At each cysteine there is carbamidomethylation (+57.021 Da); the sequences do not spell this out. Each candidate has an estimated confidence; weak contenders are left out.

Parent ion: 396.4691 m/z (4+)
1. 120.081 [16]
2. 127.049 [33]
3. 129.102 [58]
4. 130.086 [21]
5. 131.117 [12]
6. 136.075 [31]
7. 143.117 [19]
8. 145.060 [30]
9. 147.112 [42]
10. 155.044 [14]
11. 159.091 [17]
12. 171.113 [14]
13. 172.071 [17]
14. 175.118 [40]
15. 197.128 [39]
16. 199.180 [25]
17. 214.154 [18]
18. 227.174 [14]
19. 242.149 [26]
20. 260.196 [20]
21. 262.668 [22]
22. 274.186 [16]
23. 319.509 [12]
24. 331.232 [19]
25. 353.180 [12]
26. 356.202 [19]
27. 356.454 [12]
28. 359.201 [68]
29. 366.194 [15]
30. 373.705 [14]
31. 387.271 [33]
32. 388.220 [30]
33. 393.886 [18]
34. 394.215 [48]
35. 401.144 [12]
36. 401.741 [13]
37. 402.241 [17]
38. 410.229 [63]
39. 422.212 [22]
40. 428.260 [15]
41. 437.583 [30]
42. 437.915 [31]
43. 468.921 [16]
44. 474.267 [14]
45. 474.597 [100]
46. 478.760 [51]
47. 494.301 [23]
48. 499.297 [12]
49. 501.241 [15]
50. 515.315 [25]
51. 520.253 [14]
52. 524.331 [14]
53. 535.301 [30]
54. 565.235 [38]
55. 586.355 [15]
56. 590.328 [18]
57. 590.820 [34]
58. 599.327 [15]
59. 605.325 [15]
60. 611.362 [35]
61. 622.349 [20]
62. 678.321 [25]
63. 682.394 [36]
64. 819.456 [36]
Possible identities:
* GSQLQIHHASHLVR - firm, 99%
PTMs: none
Molecular formula: C68H111N25O19
Mass error: -1.0 ppm
Source protein: K Homology domain-containing protein (fubl-2, Q23487)
Location: 385-398
Neutral mass: 1581.847 Da
What each peak is: 127.05 b2-H2O; 145.06 b2; 175.12 y1; 262.67 y4^2+; 274.19 y2; 319.51 y8^3+; 387.27 y3; 410.23 y7^2+; 437.58 y11^3+; 437.92 y11^3+ 13C; 478.76 y8^2+; 524.33 y4; 535.30 y9^2+; 590.33 y10-H2O^2+; 590.82 y10-NH3^2+; 599.33 y10^2+; 611.36 y5; 682.39 y6; 819.46 y7

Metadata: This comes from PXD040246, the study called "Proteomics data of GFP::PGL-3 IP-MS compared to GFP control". This sample is of Caenorhabditis elegans origin. Proteins were cut into peptides with trypsin. Fragmentation: HCD; instrument: Orbitrap Exploris 480.